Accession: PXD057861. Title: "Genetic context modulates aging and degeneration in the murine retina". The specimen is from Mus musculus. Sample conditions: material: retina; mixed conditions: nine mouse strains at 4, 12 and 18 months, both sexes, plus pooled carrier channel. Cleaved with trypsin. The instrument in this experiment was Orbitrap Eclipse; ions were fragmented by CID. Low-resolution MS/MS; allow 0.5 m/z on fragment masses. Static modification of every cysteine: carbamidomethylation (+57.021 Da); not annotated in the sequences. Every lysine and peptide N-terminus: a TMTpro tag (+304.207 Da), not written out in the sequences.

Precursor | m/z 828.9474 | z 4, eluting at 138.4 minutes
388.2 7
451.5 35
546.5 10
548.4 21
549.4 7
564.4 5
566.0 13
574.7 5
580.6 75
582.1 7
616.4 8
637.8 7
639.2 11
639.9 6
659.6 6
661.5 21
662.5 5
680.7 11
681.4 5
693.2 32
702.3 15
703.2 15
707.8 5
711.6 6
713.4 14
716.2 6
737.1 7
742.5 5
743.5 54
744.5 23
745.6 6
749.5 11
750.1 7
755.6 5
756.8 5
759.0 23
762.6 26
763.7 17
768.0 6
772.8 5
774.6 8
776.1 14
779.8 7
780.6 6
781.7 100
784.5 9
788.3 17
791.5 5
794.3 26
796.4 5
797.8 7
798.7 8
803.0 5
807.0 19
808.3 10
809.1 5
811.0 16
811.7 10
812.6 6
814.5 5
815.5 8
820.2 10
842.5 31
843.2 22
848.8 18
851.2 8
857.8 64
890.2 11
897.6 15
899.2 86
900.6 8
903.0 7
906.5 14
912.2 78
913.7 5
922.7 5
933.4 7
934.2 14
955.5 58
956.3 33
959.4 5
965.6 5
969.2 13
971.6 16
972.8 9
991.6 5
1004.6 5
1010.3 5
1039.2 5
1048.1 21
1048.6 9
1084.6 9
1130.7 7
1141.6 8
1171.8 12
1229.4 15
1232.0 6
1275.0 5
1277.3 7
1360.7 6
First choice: DGSGYIDENELDALLKDLYEK
Match confidence: high, 99%
Elemental formula: C129[13C]21H237N27[15N]6O49
Calculated mass: 3311.7595 Da
Backbone bonds with an ion: 15 of 20
From protein: Calretinin (Calb2, Q08331)
Protein's organism: Mus musculus
Measured neutral mass: 3311.760 Da
Fragment matches: 451.5 [y1] | 546.5 [b3-H2O] | 564.4 [b3] | 580.6 [y2] | 693.2 [b10^2] | 743.5 [y3] | 744.5 [y3 13C] | 749.5 [b11^2] | 784.5 [b5] | 807.0 [b12^2] | 842.5 [b13^2] | 890.2 [b14-H2O^2] | 897.6 [b6] | 899.2 [b14^2] | 955.5 [b15^2] | 971.6 [y5] | 1141.6 [b8] | 1171.8 [b16^2] | 1229.4 [b17^2]